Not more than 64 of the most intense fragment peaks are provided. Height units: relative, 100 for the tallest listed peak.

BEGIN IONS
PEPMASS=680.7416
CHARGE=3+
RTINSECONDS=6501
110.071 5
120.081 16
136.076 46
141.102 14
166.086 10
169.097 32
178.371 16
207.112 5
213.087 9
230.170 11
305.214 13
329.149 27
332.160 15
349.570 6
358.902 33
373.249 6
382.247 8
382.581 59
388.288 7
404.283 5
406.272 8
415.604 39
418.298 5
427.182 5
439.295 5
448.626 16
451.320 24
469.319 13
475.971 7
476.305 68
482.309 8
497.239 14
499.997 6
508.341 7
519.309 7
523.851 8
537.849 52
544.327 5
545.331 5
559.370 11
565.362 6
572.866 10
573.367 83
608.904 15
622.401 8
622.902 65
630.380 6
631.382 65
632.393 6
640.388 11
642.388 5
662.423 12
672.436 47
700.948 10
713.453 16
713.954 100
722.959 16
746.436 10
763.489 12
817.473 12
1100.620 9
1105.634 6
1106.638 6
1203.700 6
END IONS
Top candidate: [TMTpro]-K[TMTpro]VTHAVVTVPAYF (0.98)
Calculated mass: 2039.2065 Da | Precursor mass error: -1.7 ppm | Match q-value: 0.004 | Protein: Endoplasmic reticulum chaperone BiP (Hspa5, P20029) | Position in protein: 165-177 | Observed mass: 2039.203 Da
Fragment annotation:
166.086 → y1 +F
329.149 → y2 +Y
497.239 → y4 +PA
469.319 → b3(2+) +[TMTpro]-K[TMTpro]VT
537.849 → b4(2+) +H
573.367 → b5(2+) +A
622.902 → b6(2+) +V
672.436 → b7(2+) +V
722.959 → b8(2+) +T
713.954 → b8-H2O(2+)
763.489 → b9-H2O(2+)
141.102 → int. PA-CO
169.097 → int. PA
332.160 → int. PAY
110.071 → H immonium
120.081 → F immonium
136.076 → Y immonium
305.214 → intact tag

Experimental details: Sample from Mus musculus. Conditions of this sample: material: pancreas tissue; extract: phosphopeptide enrichment (Fe-NTA). The digest was prepared with trypsin. MS instrument: Orbitrap Fusion Lumos | fragmentation: HCD.